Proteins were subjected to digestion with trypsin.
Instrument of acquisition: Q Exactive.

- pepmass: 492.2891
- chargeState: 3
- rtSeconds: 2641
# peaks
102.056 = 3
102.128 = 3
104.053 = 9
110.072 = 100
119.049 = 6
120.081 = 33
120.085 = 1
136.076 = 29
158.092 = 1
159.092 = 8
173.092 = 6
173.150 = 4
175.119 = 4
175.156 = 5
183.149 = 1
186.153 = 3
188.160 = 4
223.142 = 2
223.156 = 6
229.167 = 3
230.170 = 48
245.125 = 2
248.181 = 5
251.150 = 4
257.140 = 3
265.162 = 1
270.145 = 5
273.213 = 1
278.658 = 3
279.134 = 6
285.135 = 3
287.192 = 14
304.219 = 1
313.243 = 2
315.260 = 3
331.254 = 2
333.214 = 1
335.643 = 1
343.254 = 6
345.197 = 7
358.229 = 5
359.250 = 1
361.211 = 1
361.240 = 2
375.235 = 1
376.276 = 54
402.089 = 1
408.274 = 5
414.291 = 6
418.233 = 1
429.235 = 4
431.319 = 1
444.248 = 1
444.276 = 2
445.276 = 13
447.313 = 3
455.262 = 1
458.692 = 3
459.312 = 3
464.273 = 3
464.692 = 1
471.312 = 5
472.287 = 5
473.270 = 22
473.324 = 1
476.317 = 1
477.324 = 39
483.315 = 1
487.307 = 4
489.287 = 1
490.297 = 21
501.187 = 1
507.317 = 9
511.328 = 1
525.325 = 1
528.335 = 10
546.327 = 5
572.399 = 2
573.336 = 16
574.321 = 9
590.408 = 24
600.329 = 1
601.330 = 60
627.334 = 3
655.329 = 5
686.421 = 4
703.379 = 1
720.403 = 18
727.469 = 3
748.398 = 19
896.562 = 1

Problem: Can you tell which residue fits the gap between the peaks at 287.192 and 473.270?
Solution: The residue mass of tryptophan (W) is 186.079, which matches the gap of 186.078.

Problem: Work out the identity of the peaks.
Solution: 376.276 is y1 +K(tmt), 477.324 is y2 +T, 590.408 is y3 +L, 727.469 is y4 +H, 287.192 is b1 +(tmt)-G, 473.270 is b2 +W, 601.330 is b3 +Q, 748.398 is b4 +F, 359.250 is y1-NH3, 459.312 is y2-H2O, 572.399 is y3-H2O, 455.262 is b2-H2O, 445.276 is a2, 573.336 is a3, 720.403 is a4, 223.156 is int(HL-CO), 251.150 is int(HL), 257.140 is int(FH-CO), 285.135 is int(FH), 110.072 is Imm-H, 120.081 is Imm-F, 159.092 is Imm-W, 230.170 is tag ion

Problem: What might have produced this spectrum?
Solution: (tmt)-GWQFHLTK(tmt) (confidence 0.99)

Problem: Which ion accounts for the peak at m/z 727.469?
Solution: What appears at m/z 727.469 is y4, namely the last 4 residues (HLTK), charge 1+.

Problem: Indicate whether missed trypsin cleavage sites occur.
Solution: None present.

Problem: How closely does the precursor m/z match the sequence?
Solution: The error is -2.9 ppm, given a calculated m/z of 492.2905.

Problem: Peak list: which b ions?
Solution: b1, b2, b3 and b4.